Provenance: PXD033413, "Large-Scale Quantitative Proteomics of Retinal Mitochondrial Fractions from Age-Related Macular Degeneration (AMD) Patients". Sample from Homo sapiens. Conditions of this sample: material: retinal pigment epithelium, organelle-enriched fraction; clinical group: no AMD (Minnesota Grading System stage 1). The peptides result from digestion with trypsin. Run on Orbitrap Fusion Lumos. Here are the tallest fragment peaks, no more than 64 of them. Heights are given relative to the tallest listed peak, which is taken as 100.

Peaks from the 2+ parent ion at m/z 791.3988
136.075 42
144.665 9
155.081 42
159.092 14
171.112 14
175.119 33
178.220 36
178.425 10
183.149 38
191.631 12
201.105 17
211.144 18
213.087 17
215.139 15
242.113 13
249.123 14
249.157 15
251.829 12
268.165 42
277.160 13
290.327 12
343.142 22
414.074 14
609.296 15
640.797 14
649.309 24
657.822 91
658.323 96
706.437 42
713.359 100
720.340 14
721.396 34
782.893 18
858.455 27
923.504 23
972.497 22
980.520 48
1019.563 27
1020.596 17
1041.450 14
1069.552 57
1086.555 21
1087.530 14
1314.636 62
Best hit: PGLPMNNHGNYIVR
Confidence: confident, 99%
Other contenders: none in contention
Chemical formula: C69H108N22O19S | Precursor error: -3.2 ppm | Explained intensity: 45% | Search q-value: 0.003 | Taxon: Homo sapiens | Precursor neutral mass: 1580.783 Da | Order taken from the database: P1-G2, M5-N6, G9-V13
Labelled peaks: [(136.08, "imm Y"), (155.08, "b2"), (175.12, "y1"), (268.17, "b3"), (343.14, "internal PMN"), (609.30, "y10(2+)"), (649.31, "y11-NH3(2+)"), (657.82, "y11(2+)"), (658.32, "y11(2+)+i"), (721.40, "y6"), (782.89, "precursor-NH3(2+)"), (858.46, "y7"), (972.50, "y8"), (1314.64, "y11")]